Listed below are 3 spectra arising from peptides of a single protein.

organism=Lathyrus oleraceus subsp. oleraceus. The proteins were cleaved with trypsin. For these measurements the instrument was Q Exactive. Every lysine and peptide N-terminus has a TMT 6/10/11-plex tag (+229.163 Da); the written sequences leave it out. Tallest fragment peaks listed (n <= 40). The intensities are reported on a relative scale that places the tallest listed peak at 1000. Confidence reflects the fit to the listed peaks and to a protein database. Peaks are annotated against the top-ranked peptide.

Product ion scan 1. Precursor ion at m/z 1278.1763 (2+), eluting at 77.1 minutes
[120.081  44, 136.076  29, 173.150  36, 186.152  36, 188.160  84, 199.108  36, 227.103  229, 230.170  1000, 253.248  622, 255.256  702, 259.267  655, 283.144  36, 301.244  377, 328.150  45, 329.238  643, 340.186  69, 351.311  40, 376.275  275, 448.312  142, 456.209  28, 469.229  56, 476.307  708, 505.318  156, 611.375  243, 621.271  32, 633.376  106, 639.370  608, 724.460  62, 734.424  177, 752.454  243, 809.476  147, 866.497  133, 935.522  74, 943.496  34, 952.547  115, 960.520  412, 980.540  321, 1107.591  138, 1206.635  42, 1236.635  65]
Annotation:
376.275 → y1+ +K
505.318 → y2+ +E
633.376 → y3+ +Q
734.424 → y4+ +T
960.520 → y6+ +PE
1107.591 → y7+ +F
1236.635 → y8+ +E
329.238 → b1+ +V
476.307 → b2+ +F
639.370 → b3+ +Y
752.454 → b4+ +L
809.476 → b5+ +G
866.497 → b6+ +G
980.540 → b7+ +N
1206.635 → b9+ +PE
943.496 → y6-NH3+
301.244 → a1+
448.312 → a2+
611.375 → a3+
724.460 → a4+
952.547 → a7+
199.108 → internal-PE-CO
227.103 → internal-PE
328.150 → internal-PET
340.186 → internal-PEI
456.209 → internal-PETQ
469.229 → internal-PEIE
120.081 → immonium F
136.076 → immonium Y
230.170 → intact tag
Peptide candidates:
1. VFYLGGNPEIEFPETQEK 0.99

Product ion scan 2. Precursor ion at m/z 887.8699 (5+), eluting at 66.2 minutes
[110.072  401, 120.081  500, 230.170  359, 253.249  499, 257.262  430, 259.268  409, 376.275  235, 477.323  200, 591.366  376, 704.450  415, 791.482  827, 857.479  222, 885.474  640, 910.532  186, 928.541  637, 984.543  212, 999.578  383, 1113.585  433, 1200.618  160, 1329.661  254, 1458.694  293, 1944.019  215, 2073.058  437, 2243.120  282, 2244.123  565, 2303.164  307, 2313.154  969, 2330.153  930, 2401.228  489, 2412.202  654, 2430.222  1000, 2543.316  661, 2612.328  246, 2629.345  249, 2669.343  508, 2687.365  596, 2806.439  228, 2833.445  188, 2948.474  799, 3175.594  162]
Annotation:
376.275 → y1+ +K
477.323 → y2+ +T
591.366 → y3+ +N
704.450 → y4+ +L
791.482 → y5+ +S
928.541 → y6+ +H
999.578 → y7+ +A
885.474 → b6+
984.543 → b7+ +V
1113.585 → b8+ +E
1200.618 → b9+ +S
1329.661 → b10+ +E
1458.694 → b11+ +E
1944.019 → b13+ +QK
2073.058 → b14+ +E
2244.123 → b16+ +GN
2430.222 → b18+ +SV
2543.316 → b19+ +L
2687.365 → b21+ +SG
2948.474 → b23+ +FN
910.532 → y6-H2O+
2313.154 → b17-H2O+
2412.202 → b18-H2O+
2612.328 → b20-H2O+
2669.343 → b21-H2O+
857.479 → a6+
110.072 → immonium H
120.081 → immonium F
230.170 → intact tag
Peptide candidates:
1. RGGQQEVESEEQKEGNSVLSGFNVEFLAHSLNTK 0.99

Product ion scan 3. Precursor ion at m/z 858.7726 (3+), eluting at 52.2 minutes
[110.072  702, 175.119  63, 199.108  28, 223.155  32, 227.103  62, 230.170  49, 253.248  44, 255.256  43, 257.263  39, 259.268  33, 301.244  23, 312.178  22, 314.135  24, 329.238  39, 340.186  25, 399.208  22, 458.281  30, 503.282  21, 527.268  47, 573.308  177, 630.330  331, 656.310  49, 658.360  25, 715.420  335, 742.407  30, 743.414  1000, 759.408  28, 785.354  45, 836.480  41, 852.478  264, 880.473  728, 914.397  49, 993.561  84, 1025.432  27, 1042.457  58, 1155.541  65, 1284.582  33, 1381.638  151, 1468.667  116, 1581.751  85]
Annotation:
175.119 → y1+ +R
312.178 → y2+ +H
399.208 → y3+ +S
527.268 → y4+ +Q
656.310 → y5+ +E
785.354 → y6+ +E
914.397 → y7+ +E
1042.457 → y8+ +Q
1155.541 → y9+ +L
1284.582 → y10+ +E
1381.638 → y11+ +P
1468.667 → y12+ +S
1581.751 → y13+ +I
329.238 → b1+ +V
458.281 → b2+ +E
573.308 → b3+ +D
630.330 → b4+ +G
743.414 → b5+ +L
880.473 → b6+ +H
993.561 → b7+ +I
1025.432 → y8-NH3+
301.244 → a1+
715.420 → a5+
852.478 → a6+
199.108 → internal-PE-CO
227.103 → internal-PE
314.135 → internal-SPE
340.186 → internal-PEL
110.072 → immonium H
230.170 → intact tag
Peptide candidates:
1. VEDGLHIISPELQEEEQSHR 0.99

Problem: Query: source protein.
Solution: Cupin type-1 domain-containing protein (KIW84_061704, A0A9D4W4Y0, Pisum sativum).

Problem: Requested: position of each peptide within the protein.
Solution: VFYLGGNPEIEFPETQEK (186-203), RGGQQEVESEEQKEGNSVLSGFNVEFLAHSLNTK (219-252), VEDGLHIISPELQEEEQSHR (272-291).

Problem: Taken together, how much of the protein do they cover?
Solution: Coverage = 72/572 residues = 13%.